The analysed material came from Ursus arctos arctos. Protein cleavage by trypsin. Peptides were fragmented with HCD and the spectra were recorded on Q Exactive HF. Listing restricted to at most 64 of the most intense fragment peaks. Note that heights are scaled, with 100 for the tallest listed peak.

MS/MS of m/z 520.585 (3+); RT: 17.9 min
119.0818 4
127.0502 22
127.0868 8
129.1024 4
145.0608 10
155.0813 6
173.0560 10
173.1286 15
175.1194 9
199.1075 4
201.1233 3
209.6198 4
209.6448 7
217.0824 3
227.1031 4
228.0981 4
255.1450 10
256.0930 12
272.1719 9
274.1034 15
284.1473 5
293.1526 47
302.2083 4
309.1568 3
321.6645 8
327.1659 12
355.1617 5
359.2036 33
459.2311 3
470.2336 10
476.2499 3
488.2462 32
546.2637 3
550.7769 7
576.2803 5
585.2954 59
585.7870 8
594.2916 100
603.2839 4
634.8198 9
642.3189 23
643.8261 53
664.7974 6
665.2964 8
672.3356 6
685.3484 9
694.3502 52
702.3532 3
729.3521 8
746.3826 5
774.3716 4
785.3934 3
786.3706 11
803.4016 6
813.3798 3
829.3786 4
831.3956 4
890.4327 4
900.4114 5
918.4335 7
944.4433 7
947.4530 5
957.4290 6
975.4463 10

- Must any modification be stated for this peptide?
  The answer is no.

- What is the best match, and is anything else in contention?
  GDTVSRGTGSGPESPR
Confidence: 99%

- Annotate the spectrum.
  y1 175.1194, y2 272.1719, y3 359.2036, y4 488.2462, y5 585.2954, y5(2+) 293.1526, y6 642.3189, y6(2+) 321.6645, y7 729.3521, y8 786.3706, y10 944.4433, y11(2+) 550.7769, y12(2+) 594.2916, y13(2+) 643.8261, y14(2+) 694.3502, b2 173.0560, b3 274.1034, b8 774.3716, b9 831.3956, b10 918.4335, b11 975.4463, y2-17 255.1450, y4-18 470.2336, y5-18(2+) 284.1473, y13-18(2+) 634.8198, y14-18(2+) 685.3484, b3-18 256.0930, b4-18 355.1617, b9-18 813.3798, b10-18 900.4114, b11-18 957.4290, a2 145.0608, a8 746.3826, a9 803.4016, a10 890.4327, a11 947.4530, int(GP-28) 127.0868, int(GP) 155.0813, int(TV-28) 173.1286, int(PE-28) 199.1075, int(TV) 201.1233, int(DT) 217.0824, int(PE) 227.1031

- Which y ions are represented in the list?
  y1, y2, y3, y4, y5, y6, y7, y8, y10, y11, y12, y13 and y14.

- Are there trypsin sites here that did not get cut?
  The chain stayed uncut after R6, which makes 1.

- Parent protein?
  Fibrinogen alpha chain (A0A452RFM8, Ursus americanus), residues 272 to 287; the same sequence is also encoded elsewhere (other genes: 2).

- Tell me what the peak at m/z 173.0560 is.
  Ion b2 is the peak at m/z 173.0560: the first 2 residues (GD), charge 1+.